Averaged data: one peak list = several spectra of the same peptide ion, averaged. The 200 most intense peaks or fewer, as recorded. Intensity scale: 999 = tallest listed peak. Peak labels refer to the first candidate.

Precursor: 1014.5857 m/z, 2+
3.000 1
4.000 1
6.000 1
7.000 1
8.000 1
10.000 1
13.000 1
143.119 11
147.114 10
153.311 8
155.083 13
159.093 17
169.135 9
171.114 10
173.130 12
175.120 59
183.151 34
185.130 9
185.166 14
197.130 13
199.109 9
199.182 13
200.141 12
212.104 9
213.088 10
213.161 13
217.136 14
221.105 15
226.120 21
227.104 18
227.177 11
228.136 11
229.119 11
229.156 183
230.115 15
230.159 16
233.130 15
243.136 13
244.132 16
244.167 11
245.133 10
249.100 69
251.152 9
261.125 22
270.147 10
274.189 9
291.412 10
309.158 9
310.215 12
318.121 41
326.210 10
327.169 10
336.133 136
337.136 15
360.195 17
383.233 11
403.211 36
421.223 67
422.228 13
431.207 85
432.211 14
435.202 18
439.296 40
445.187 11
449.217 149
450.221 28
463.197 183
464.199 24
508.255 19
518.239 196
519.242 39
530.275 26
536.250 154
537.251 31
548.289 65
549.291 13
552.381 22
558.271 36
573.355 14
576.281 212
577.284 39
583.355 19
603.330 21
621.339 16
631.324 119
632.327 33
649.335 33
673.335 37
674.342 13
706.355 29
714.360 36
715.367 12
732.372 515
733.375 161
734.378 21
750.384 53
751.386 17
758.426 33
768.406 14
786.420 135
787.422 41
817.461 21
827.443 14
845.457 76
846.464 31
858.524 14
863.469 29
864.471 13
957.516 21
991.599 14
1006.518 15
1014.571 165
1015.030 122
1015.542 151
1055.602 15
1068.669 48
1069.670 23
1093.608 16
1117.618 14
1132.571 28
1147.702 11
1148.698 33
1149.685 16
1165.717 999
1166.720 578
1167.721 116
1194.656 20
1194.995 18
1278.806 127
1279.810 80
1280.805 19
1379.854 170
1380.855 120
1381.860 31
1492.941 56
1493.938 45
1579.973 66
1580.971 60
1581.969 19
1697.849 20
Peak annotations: 175.120 y1 +R, 274.189 y2 +V, 573.355 y4 +WL, 858.524 y7 +ATI, 1068.669 y9 +PL, 1165.717 y10 +P, 1278.806 y11 +L, 1379.854 y12 +T, 1492.941 y13 +L, 1579.973 y14 +S, 249.100 b2 +Q(pyro)H, 336.133 b3 +S, 449.217 b4 +L, 536.250 b5 +S, 649.335 b6 +L, 750.384 b7 +T, 863.469 b8 +L, 1147.702 y10-H2O, 1148.698 y10-NH3, 318.121 b3-H2O, 431.207 b4-H2O, 518.239 b5-H2O, 631.324 b6-H2O, 732.372 b7-H2O, 845.457 b8-H2O, 221.105 a2, 421.223 a4, 508.255 a5, 621.339 a6, 185.130 internal-LA, 185.166 internal-LV-CO, 213.161 internal-LV, 383.233 internal-PLAT, 159.093 imm W, 337.136 b3 isotope, 422.228 a4 isotope, 432.211 b4-H2O isotope, 450.221 b4 isotope, 519.242 b5-H2O isotope, 537.251 b5 isotope, 632.327 b6-H2O isotope, 733.375 b7-H2O isotope, 734.378 b7-H2O 2nd isotope, 751.386 b7 isotope, 846.464 b8-H2O isotope, 864.471 b8 isotope, 1069.670 y9 isotope, 1149.685 y10-NH3 isotope, 1166.720 y10 isotope, 1167.721 y10 2nd isotope, 1279.810 y11 isotope, 1280.805 y11 2nd isotope, 1380.855 y12 isotope, 1381.860 y12 2nd isotope, 1493.938 y13 isotope, 1580.971 y14 isotope, 1581.969 y14 2nd isotope
Candidate sequences: {"Q(pyro)HSLSLTLPPLATIWLVR": "secure, 99%"}
Mods: cyclisation to pyroglutamate on Q1
Molecular formula: C96H154N24O24
Calculated monoisotopic mass: 2027.1568 Da
Bonds covered: 12 of 17
From protein: 1,4-alpha-glucan branching enzyme GlgB (glgB, P07762)
Protein's organism: Escherichia coli
Residues the ladder does not order: Q1-H2, P10-L11, A12-I14, W15-L16

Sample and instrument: The biological material was derived from Escherichia coli. Fragmentation was carried out by HCD.